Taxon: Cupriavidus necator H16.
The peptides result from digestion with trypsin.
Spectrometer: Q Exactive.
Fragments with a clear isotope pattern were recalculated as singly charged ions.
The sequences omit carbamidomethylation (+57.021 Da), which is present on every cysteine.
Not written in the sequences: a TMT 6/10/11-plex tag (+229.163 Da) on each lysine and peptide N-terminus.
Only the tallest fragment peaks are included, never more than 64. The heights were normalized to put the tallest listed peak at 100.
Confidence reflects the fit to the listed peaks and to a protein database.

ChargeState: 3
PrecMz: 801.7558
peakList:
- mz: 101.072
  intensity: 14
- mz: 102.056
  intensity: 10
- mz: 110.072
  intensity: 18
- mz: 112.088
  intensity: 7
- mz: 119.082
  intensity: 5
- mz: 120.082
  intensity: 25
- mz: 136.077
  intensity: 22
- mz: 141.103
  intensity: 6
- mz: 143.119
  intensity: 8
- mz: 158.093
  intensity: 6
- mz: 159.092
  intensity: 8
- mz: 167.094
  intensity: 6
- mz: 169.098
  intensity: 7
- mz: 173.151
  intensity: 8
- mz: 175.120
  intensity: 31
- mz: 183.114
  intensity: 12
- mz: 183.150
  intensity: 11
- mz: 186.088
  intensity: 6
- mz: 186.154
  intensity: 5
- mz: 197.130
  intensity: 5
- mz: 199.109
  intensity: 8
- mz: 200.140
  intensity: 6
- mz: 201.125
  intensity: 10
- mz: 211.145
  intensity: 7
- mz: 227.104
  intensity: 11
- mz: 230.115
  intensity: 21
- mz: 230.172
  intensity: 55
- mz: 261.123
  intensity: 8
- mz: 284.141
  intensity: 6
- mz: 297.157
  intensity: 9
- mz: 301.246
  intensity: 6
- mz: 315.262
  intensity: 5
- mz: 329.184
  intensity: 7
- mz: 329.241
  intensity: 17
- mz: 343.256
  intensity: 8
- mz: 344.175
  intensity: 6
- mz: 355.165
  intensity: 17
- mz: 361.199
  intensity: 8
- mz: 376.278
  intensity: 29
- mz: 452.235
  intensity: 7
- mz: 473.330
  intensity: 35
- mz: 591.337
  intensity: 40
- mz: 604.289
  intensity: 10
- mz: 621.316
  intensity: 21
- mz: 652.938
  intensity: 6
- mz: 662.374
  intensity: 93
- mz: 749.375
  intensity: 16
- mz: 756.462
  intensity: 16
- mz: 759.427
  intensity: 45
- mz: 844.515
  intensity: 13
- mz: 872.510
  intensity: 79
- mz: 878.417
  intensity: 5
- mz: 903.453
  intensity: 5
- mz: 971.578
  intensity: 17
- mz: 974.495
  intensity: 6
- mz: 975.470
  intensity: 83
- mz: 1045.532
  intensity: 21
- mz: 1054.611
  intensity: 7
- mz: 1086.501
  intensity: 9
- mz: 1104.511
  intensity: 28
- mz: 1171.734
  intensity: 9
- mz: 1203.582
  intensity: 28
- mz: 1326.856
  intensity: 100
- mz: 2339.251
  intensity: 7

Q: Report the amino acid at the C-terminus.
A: Arginine, written R.

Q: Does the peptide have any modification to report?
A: No.

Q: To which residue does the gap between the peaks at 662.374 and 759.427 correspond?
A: Measured gap 97.053 versus residue mass 97.053: a match to proline (P).

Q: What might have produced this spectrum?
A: VFDAPIVTQVEPEQPYWR (99%)

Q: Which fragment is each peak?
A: 101.072 = imm(Q), 102.056 = imm(E), 112.088 = imm(R-NH3), 120.082 = imm(F), 136.077 = imm(Y), 141.103 = internal AP-CO, 158.093 = y1-NH3, 159.092 = imm(W), 169.098 = internal AP, 175.120 = y1, 183.114 = internal VT-H2O, 183.150 = internal PI-CO, 199.109 = internal EP-CO, 201.125 = internal VT, 211.145 = internal PI, 227.104 = internal EP, 230.115 = internal TQ, 230.172 = tag ion, 261.123 = internal PY, 301.246 = a1, 329.184 = internal VTQ, 329.241 = b1, 344.175 = y2-NH3, 355.165 = internal PEQ, 361.199 = y2, 591.337 = b3, 604.289 = y4-NH3, 621.316 = y4, 662.374 = b4, 749.375 = y5, 759.427 = b5, 844.515 = a6, 872.510 = b6, 878.417 = y6, 971.578 = b7, 975.470 = y7, 1054.611 = b8-H2O, 1086.501 = y8-H2O, 1104.511 = y8, 1203.582 = y9